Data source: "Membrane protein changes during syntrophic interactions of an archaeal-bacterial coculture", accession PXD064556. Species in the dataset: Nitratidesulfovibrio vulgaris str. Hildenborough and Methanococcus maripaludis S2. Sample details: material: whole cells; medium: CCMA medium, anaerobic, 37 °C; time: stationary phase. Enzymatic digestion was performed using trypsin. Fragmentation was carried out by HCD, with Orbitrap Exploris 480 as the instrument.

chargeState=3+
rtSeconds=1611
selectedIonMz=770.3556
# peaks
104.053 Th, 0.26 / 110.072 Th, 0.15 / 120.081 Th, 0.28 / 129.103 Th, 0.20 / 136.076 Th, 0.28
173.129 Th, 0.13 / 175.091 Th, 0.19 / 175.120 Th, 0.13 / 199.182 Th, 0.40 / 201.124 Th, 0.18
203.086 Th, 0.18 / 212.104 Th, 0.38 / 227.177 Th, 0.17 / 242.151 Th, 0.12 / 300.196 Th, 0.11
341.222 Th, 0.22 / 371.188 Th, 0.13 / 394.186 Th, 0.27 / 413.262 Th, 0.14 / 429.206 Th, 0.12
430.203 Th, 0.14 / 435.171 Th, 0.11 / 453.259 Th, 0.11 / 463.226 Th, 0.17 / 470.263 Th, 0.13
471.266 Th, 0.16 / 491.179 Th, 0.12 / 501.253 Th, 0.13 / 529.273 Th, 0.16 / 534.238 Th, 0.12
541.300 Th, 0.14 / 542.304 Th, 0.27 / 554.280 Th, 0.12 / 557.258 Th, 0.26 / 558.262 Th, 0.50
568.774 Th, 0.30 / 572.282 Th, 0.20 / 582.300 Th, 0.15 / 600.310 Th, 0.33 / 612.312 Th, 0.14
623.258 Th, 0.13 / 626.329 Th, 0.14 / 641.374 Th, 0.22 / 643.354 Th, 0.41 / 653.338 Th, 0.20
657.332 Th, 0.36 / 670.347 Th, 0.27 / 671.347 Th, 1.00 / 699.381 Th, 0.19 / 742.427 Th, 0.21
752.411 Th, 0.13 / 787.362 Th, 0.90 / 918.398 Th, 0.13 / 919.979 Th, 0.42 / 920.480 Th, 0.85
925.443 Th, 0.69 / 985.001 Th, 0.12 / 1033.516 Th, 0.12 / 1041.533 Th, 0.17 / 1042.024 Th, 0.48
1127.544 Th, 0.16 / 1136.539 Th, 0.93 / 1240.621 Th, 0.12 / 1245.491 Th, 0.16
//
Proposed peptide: MAYSVYDETIPNPTDDNVHK (toss-up)
Marked peaks: 104.05 [Imm-M]; 110.07 [Imm-H]; 129.10 [y(1)-H2O]; 136.08 [Imm-Y]; 175.09 [a(2)]; 203.09 [b(2)]; 435.17 [b(4)-H2O]; 463.23 [y(8)++]; 534.24 [b(5)-H2O]; 568.77 [y(10)++]; 612.31 [y(5)]; 925.44 [y(8)]; 1136.54 [y(10)]